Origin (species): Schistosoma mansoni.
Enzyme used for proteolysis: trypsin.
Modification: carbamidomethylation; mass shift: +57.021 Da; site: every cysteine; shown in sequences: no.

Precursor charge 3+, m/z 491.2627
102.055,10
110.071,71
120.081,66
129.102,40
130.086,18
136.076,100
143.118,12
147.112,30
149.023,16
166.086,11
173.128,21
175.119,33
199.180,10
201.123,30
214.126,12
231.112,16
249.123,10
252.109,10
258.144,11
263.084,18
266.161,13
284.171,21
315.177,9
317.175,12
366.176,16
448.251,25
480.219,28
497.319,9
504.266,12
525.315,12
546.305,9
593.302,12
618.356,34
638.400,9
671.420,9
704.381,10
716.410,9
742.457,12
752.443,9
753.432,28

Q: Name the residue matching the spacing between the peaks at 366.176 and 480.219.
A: The gap equals 114.043 and corresponds to asparagine (N), which has a residue mass of 114.043.

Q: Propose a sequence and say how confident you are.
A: DIHNLYGLYVHK (prob. 99%)

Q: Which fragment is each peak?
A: imm(H) at 110.071; y1-H2O at 129.102; y1-NH3 at 130.086; imm(Y) at 136.076; y1 at 147.112; a2 at 201.123; int. HN at 252.109; y2-H2O at 266.161; y2 at 284.171; b3 at 366.176; b4 at 480.219; y4 at 546.305; b5 at 593.302; y6 at 716.410
Likely also present: SIRPAINVGLSVSR/3 at m/z 490.29, with y1 at 175.119; y4 at 448.251; b5 at 525.315; y6 at 618.356; b6 at 638.400; b7 at 752.443